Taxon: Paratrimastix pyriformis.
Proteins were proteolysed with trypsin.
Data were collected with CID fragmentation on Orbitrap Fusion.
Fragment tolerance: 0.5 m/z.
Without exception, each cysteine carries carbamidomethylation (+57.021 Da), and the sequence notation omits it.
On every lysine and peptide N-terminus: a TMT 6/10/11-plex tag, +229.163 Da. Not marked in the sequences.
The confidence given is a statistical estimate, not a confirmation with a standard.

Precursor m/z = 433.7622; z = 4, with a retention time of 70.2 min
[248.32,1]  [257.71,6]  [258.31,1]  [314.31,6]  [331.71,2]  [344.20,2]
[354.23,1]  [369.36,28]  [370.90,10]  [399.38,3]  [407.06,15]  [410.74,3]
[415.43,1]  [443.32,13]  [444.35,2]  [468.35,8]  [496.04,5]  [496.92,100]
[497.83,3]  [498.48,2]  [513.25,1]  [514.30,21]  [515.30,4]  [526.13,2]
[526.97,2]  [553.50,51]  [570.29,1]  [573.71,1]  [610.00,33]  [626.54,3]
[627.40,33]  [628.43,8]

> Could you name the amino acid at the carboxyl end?
Lysine (K).

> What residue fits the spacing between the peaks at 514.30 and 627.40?
Spacing 113.10 -> leucine or isoleucine (L/I), residue mass 113.08.

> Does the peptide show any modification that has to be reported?
The answer is no.

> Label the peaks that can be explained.
410.74 y5^2, 468.35 y6^2 +D, 496.92 y7^2 +G, 553.50 y8^2 +I, 369.36 y8^3, 610.00 y9^2 +L, 407.06 y9^3, 443.32 b2 +NV, 514.30 b3 +A, 627.40 b4 +L, 370.90 b5^2 +I, 399.38 b6^2 +G, 444.35 b2 iso1, 515.30 b3 iso1, 628.43 b4 iso1

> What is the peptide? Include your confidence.
NVALIGDLHHGK
Posterior probability: 99%

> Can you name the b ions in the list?
b2, b3, b4, b5 and b6.

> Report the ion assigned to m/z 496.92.
It is y7^2 at m/z 496.92: the last 7 residues (GDLHHGK), charge 2+.

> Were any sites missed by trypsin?
No.

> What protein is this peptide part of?
Small nuclear ribonucleoprotein component (PAPYR_3939, A0ABQ8UKZ9), residues 160 to 171.